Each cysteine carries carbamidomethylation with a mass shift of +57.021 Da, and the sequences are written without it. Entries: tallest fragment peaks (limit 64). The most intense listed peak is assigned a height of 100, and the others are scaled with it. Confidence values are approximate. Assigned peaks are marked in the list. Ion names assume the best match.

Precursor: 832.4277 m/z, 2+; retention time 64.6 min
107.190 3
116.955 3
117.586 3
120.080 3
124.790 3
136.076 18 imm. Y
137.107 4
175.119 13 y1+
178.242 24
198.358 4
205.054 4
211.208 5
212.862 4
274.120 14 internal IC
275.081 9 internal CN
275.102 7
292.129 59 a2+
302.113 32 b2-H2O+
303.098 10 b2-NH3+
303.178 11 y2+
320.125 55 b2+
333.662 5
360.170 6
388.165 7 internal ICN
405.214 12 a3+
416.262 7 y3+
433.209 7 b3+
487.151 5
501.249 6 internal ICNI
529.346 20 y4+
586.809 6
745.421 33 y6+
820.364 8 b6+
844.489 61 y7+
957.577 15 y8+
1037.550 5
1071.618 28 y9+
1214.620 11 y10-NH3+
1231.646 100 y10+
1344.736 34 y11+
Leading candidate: [Acetyl]-NYICNIVTDILQR 70%
Precursor neutral mass: 1662.841 Da

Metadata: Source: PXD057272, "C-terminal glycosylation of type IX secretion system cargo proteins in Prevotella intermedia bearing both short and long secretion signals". The material is from Prevotella intermedia ATCC 25611 = DSM 20706. Sample conditions: strain: ATCC 25611; medium: brain-heart infusion and tryptic soy broth with hemin, vitamin K and cysteine; time: 24 h growth. Enzyme used for proteolysis: trypsin. Spectra were acquired on Orbitrap Fusion Lumos.